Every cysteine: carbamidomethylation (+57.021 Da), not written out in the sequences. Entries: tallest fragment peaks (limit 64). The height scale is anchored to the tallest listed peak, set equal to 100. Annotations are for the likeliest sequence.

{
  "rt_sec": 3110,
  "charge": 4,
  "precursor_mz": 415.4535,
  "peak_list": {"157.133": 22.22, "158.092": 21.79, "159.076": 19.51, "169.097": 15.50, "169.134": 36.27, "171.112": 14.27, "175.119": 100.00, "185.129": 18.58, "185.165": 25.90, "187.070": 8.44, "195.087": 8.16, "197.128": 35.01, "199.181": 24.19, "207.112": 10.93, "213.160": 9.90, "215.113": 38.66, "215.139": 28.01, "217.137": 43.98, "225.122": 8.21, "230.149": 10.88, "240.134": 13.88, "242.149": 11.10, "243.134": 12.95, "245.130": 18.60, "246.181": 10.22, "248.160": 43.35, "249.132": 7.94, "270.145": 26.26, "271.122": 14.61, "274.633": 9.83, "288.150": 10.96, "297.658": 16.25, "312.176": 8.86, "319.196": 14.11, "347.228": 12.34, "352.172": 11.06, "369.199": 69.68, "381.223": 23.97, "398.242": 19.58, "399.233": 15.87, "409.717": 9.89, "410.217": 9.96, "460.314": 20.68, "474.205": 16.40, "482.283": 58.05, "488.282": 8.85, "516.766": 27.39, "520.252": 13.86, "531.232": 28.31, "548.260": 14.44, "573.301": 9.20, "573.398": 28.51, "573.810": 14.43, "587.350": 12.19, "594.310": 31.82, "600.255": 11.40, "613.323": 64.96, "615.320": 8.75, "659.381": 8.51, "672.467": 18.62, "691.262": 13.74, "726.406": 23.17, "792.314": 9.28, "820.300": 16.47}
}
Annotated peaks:
y1 +R: 175.12
y2 +H: 312.18
y3 +G: 369.20
y4 +I: 482.28
y5 +M: 613.32
y6 +I: 726.41
b2 +MR: 288.15
b4 +GE: 474.21
b5 +G: 531.23
b6 +C: 691.26
b7 +E: 820.30
y1-NH3: 158.09
y3-NH3: 352.17
b2-NH3: 271.12
a7: 792.31
First choice: MRGEGCEIIMIGHR
Match confidence: secure
Modifications: only the fixed ones | Formula: C67H115N23O20S3 | Theoretical neutral mass: 1657.7851 Da | Share of listed intensity explained: 35% | Bonds covered: 11 of 13 | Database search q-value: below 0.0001 | Protein match: 4-hydroxy-3-methylbut-2-enyl diphosphate reductase (ispH, Q1LJD5) | Protein positions: 127-140 | Organism: Cupriavidus metallidurans | Stretches of unproven order: M1-R2, G3-E4
Further peaks fit a co-eluting peptide: GTVLITVK [z=2] - b2 159.08, y2 246.18, y3 347.23, y4 460.31, y5 573.40, y6 672.47

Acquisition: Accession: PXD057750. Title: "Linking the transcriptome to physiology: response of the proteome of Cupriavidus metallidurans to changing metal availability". The sample material stems from Cupriavidus metallidurans CH34. Experimental condition: medium: Tris-buffered mineral salt medium with sodium gluconate. The proteins underwent trypsin digestion. Tandem mass spectra were obtained on Orbitrap Exploris 480 by means of HCD fragmentation.